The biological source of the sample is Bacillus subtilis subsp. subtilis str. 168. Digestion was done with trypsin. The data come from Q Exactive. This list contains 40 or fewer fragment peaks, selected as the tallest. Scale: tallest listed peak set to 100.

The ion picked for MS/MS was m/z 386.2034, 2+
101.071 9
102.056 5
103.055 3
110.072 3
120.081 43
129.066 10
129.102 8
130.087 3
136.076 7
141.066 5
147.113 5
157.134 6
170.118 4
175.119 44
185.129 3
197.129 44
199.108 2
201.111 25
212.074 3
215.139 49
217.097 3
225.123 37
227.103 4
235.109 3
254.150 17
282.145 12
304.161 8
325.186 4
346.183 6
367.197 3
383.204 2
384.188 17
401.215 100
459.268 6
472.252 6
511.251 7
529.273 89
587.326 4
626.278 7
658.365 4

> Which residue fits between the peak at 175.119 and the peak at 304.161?
The spacing comes out at 129.042. That corresponds to glutamate (E), residue mass 129.043.

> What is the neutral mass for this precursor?
By the relation M = (m/z − 1.00728) × 2, M is 770.392 Da.

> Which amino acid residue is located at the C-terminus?
Arginine, symbol R.

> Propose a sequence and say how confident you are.
ELGAPER (confident, 99%)

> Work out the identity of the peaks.
401.22 y3, 529.27 y5, 215.14 a2, 175.12 y1, 225.12 b2-H2O, 384.19 y3-NH3, 282.15 b3-H2O, 129.07 internal-GA, 101.07 internal-GA-CO, 304.16 y2, 472.25 y4, 102.06 a1, 227.10 internal-PE, 199.11 internal-PE-CO, 383.20 y3-H2O